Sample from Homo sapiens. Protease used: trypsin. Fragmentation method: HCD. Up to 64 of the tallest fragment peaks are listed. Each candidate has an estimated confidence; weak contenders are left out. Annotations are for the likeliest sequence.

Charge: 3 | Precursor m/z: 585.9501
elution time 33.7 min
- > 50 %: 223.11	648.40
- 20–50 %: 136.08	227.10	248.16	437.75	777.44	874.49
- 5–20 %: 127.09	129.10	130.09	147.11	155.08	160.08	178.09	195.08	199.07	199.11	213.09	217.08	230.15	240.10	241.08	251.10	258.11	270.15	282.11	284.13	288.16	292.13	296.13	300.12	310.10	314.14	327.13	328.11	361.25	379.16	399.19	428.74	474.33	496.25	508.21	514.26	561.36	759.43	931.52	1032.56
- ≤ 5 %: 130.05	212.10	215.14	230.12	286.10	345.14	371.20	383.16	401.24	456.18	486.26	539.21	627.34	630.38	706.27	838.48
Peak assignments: [(127.09, "internal GP-28"), (129.10, "y1-18"), (130.09, "y1-17"), (136.08, "immonium Y"), (147.11, "y1"), (155.08, "internal GP"), (199.07, "internal ES-18"), (199.11, "internal PE-28"), (215.14, "internal IT"), (217.08, "internal ES"), (223.11, "a2"), (227.10, "internal PE"), (230.12, "internal QE-28"), (230.15, "y2-18"), (240.10, "internal QE-18"), (248.16, "y2"), (251.10, "b2"), (258.11, "internal QE"), (270.15, "internal SSI-18"), (284.13, "internal GPE"), (288.16, "internal SSI"), (292.13, "internal YQ"), (296.13, "internal PES-18"), (314.14, "internal PES"), (327.13, "internal QES-18"), (345.14, "internal QES"), (361.25, "y3"), (379.16, "b3"), (401.24, "internal SSII"), (428.74, "y8-18^2+"), (437.75, "y8^2+"), (474.33, "y4"), (508.21, "b4"), (514.26, "internal PESSI"), (561.36, "y5"), (627.34, "internal PESSII"), (630.38, "y6-18"), (648.40, "y6"), (706.27, "b6-18"), (759.43, "y7-18"), (777.44, "y7"), (874.49, "y8"), (931.52, "y9"), (1032.56, "y10")]
Peptide matches: {"SYQESETGPESSIITK": 0.99}
Modifications: none
Matched intensity: 86%
Backbone bonds with an ion: 13 of 15
Taxon: Homo sapiens
Order taken from the database: S1-Y2, S5-E6